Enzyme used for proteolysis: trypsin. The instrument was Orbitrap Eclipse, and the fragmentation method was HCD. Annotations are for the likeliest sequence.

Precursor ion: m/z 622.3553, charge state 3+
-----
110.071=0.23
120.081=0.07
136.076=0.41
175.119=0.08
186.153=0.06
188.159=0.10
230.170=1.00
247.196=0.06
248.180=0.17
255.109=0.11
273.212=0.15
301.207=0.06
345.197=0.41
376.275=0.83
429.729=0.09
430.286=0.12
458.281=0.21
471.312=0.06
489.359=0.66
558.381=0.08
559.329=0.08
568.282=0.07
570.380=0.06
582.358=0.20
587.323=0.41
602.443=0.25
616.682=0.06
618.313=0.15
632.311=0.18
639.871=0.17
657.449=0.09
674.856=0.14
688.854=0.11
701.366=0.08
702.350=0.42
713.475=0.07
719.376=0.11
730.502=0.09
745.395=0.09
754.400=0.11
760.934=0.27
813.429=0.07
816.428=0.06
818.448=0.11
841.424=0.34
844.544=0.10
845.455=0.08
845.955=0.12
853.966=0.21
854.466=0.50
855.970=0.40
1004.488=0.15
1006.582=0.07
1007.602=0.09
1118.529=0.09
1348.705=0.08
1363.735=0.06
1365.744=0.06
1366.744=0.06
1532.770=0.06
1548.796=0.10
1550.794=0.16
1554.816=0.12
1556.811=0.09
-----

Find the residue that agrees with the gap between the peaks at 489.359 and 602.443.
Difference 113.084, in line with leucine or isoleucine (L/I) (residue mass 113.084).

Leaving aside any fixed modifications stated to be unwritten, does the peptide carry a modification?
Yes, it carries a TMT 6/10/11-plex tag on the N-terminus and a TMT 6/10/11-plex tag on K11.

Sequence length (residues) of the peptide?
Length: 11 residues.

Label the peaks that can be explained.
m/z 376.275: y1 +K(tmt)
m/z 489.359: y2 +L
m/z 602.443: y3 +L
m/z 730.502: y4 +Q
m/z 844.544: y5 +N
m/z 1007.602: y6 +Y
m/z 582.358: y7(2+) +R
m/z 639.871: y8(2+) +D
m/z 760.934: y10(2+) +LE
m/z 345.197: b1 +(tmt)-D
m/z 458.281: b2 +L
m/z 587.323: b3 +E
m/z 702.350: b4 +D
m/z 429.729: b5(2+) +R
m/z 568.282: b7(2+) +YN
m/z 632.311: b8(2+) +Q
m/z 688.854: b9(2+) +L
m/z 745.395: b10(2+) +L
m/z 713.475: y4-17
m/z 841.424: b5-17
m/z 1004.488: b6-17
m/z 1118.529: b7-17
m/z 430.286: a2
m/z 559.329: a3
m/z 616.682: prec-17(3+)
m/z 136.076: imm. Y
m/z 230.170: cleaved tag

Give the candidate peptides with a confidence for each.
(tmt)-DLEDRYNQLLK(tmt)
Confidence: near certain
Alternatives: -